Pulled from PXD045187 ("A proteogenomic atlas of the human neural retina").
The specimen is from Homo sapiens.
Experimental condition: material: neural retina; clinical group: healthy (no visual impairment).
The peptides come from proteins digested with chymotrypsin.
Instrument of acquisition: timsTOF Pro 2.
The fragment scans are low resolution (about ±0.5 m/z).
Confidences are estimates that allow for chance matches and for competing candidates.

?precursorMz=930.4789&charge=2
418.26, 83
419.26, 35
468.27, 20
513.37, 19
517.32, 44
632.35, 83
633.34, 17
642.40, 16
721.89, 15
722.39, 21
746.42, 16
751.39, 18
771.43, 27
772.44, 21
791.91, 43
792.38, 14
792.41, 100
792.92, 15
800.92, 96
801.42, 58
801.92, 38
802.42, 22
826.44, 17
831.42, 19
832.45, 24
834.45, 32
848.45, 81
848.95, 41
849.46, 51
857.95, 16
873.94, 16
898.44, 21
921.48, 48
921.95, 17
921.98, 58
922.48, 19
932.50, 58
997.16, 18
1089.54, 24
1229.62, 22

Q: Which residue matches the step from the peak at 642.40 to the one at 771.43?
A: The separation is 129.03, consistent with glutamate (E) at residue mass 129.04.

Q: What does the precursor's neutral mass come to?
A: In daltons, 1858.943, from (m/z − 1.00728) × 2.

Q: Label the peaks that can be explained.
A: 418.26 is y4, 517.32 is y5 +V, 632.35 is y6 +D, 832.45 is y8 +SL, 1089.54 is y10 +EQ, 873.94 is y16^2+, 513.37 is b5, 642.40 is b6 +E, 771.43 is b7 +E, 800.92 is b15^2+, 921.48 is precursor-H2O^2+, 633.34 is y6 M+1

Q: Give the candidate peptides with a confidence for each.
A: ISKALEEEQSLDVGTIQ, 0.99

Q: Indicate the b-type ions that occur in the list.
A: b5, b6, b7 and b15.

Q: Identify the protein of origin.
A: Interphotoreceptor matrix proteoglycan 1 (IMPG1, Q17R60), residues 359 to 375.